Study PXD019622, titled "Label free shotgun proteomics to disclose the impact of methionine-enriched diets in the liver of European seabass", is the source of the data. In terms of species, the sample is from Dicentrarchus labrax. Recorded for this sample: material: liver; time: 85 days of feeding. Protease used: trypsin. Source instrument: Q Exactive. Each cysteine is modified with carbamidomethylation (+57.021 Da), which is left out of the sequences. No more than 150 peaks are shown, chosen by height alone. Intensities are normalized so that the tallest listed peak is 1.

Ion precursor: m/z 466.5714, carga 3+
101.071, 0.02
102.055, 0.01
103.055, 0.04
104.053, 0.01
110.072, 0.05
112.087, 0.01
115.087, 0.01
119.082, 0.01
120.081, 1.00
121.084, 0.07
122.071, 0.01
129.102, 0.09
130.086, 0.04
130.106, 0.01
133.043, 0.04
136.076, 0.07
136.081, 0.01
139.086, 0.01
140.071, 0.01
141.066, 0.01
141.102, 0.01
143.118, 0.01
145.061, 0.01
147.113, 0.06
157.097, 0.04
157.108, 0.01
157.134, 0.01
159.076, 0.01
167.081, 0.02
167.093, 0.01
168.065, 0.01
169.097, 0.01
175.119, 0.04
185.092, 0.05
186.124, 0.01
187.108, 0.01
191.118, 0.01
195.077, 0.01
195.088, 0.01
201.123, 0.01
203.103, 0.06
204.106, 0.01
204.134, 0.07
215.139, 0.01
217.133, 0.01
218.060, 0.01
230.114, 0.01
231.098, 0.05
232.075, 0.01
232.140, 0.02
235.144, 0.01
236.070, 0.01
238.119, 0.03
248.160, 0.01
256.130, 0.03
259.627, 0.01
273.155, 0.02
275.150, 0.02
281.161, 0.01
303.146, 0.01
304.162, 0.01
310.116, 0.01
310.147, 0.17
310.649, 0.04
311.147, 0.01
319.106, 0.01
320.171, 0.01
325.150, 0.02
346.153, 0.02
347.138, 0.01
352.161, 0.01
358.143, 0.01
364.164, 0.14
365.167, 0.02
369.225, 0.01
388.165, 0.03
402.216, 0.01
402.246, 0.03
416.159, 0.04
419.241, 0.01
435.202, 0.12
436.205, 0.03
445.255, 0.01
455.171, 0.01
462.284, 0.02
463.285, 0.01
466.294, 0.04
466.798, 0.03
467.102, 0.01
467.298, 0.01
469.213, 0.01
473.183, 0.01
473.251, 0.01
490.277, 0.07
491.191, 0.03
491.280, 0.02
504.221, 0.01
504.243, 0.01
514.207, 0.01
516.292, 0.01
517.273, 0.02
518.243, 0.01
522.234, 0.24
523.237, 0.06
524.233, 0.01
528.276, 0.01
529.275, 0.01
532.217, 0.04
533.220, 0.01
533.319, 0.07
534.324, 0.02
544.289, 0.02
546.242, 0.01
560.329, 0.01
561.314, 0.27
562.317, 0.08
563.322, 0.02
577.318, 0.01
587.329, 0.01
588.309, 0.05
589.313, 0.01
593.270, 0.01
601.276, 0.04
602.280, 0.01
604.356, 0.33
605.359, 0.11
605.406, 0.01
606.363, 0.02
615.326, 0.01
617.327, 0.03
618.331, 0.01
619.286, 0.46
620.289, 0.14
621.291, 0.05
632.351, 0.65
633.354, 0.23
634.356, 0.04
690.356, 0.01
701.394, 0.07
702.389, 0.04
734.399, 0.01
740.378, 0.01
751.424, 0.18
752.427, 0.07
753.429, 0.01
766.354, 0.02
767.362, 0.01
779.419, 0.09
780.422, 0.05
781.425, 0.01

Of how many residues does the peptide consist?
Residues: 13.

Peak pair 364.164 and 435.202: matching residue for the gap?
The two peaks differ by 71.038; this matches alanine (A), residue mass 71.037.

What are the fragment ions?
147.11 (y_1 +K), 204.13 (y_2 +G), 364.16 (y_3 +C), 435.20 (y_4 +A), 522.23 (y_5 +S), 619.29 (y_6 +P), 310.15 (y_6++), 766.35 (y_7 +F), 320.17 (b_2 +RY), 419.24 (b_3 +V), 490.28 (b_4 +A), 561.31 (b_5 +A), 281.16 (b_5++), 632.35 (b_6 +A), 779.42 (b_7 +F), 129.10 (y_1-H2O), 130.09 (y_1-NH3), 186.12 (y_2-H2O), 187.11 (y_2-NH3), 346.15 (y_3-H2O), 347.14 (y_3-NH3), 504.22 (y_5-H2O), 601.28 (y_6-H2O), 303.15 (b_2-NH3), 402.22 (b_3-NH3), 473.25 (b_4-NH3), 544.29 (b_5-NH3), 615.33 (b_6-NH3), 462.28 (a_4), 533.32 (a_5), 604.36 (a_6), 751.42 (a_7), 141.07 (int. SA-H2O), 157.10 (int. PS-CO), 159.08 (int. SA), 167.08 (int. PS-H2O), 185.09 (int. PS), 218.06 (int. CG), 232.08 (int. AC), 238.12 (int. PSA-H2O), 256.13 (int. PSA), 319.11 (int. SAC), 416.16 (int. PSAC), 473.18 (int. PSACG), 112.09 (immonium R-NH3), 120.08 (immonium F), 133.04 (immonium C(cam)), 136.08 (immonium Y), 121.08 (immonium F 13C), 130.11 (y_1-H2O 13C), 310.65 (y_6++ 13C), 311.15 (y_6++ 13C2), 365.17 (y_3 13C), 436.21 (y_4 13C), 463.29 (a_4 13C), 491.28 (b_4 13C), 523.24 (y_5 13C), 534.32 (a_5 13C), 562.32 (b_5 13C), 563.32 (b_5 13C2), 602.28 (y_6-H2O 13C), 605.36 (a_6 13C), 606.36 (a_6 13C2), 620.29 (y_6 13C), 621.29 (y_6 13C2), 633.35 (b_6 13C), 634.36 (b_6 13C2), 752.43 (a_7 13C), 753.43 (a_7 13C2), 767.36 (y_7 13C), 780.42 (b_7 13C), 781.43 (b_7 13C2)

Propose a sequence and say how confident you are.
1. RYVAAAFPSACGK | almost certain, 99%
Further peaks fit a co-eluting peptide: GHDVHLYDITTK [z=3] - 195.09 (b_2), 248.16 (y_2), 310.12 (b_3), 546.24 (b_5), 577.32 (y_5), 740.38 (y_6)